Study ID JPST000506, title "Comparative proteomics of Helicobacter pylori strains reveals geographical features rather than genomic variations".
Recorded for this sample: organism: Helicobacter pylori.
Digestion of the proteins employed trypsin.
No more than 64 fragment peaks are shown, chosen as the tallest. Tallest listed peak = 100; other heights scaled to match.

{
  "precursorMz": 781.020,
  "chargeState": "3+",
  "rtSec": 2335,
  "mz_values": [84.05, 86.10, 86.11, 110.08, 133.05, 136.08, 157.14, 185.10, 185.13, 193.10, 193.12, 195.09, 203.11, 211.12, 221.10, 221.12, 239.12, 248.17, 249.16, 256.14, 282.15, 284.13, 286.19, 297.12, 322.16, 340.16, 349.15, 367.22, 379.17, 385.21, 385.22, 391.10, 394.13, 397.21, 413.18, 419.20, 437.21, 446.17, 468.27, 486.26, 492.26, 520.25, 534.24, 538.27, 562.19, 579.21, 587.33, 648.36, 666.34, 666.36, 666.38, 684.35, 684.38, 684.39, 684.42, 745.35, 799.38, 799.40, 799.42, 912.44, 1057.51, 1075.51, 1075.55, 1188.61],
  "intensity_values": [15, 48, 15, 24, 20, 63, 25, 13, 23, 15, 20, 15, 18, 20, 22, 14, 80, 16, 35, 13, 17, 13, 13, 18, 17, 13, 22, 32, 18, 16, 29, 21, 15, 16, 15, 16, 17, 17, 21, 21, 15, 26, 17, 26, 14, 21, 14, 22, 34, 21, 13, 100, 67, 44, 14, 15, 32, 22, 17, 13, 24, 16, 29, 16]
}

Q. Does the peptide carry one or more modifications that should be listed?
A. Yes: carbamidomethylation on C10.

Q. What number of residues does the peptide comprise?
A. 20 amino acid residues.

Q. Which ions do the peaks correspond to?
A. 248.17 = y2 +TK, 385.22 = y3 +H, 193.12 = y3++, 486.26 = y4 +T, 587.33 = y5 +T, 684.38 = y6 +P, 799.40 = y7 +D, 912.44 = y8 +L, 1075.55 = y9 +Y, 538.27 = y9++, 1188.61 = y10 +I, 185.13 = b2 +IA, 286.19 = b3 +T, 367.22 = y3-H2O, 468.27 = y4-H2O, 666.36 = y6-H2O, 1057.51 = y9-H2O, 666.34 = y11-NH3++, 397.21 = b4-H2O, 745.35 = b7-H2O, 157.14 = a2, 322.16 = int. TTH-H2O, 340.16 = int. TTH, 349.15 = int. QGY, 391.10 = int. DDC(+57.02), 394.13 = int. YDD, 133.05 = Imm-C(cam)

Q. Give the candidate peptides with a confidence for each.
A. IATEQGYDDC(+57.02)IYLDPTTHTK (prob. 0.99)

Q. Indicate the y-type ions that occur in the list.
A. y2, y3, y4, y5, y6, y7, y8, y9 and y10.